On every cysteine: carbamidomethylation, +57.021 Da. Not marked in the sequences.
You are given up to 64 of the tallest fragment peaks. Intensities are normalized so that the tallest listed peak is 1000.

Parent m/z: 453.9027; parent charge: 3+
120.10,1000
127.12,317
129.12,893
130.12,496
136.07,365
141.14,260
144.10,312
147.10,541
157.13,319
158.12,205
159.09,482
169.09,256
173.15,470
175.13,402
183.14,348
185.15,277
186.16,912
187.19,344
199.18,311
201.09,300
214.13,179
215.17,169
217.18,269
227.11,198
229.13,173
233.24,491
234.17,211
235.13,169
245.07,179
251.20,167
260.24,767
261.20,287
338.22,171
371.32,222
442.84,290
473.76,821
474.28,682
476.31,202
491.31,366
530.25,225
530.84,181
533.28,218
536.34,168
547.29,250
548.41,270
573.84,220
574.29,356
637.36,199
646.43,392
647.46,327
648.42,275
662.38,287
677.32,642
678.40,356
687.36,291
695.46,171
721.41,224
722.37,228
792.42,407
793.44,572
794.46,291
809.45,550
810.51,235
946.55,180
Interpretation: NVSIHGDTFELK
Est. probability: 99%
Modified residues: none; Elemental formula: C60H94N16O20; Precursor error: +2.4 ppm; Bonds covered: 8 of 11; Precursor neutral mass: 1358.686 Da
Assignments:
Imm-F	120.10
y1-H2O	129.12
y1	147.10
a2	186.16
b2	214.13
y2	260.24
y3-H2O	371.32
y8(2+)	473.76
y9(2+)	530.25
b5-H2O	533.28
y4	536.34
y10(2+)	574.29
y5	637.36
y7	809.45
y7 iso1	810.51
y8	946.55

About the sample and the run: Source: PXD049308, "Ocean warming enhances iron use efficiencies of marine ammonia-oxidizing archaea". The sample derives from Nitrosopumilus maritimus SCM1. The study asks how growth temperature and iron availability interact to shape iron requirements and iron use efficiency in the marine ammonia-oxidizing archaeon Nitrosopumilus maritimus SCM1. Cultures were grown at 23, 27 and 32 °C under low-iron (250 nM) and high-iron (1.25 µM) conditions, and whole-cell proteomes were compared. Conditions of this sample: strain: SCM1; material: whole cells; medium: trace metal clean medium with 1 mM ammonia. Proteolytic enzyme: trypsin. The instrument used was Orbitrap Fusion. The fragment scans are low resolution (about ±0.5 m/z).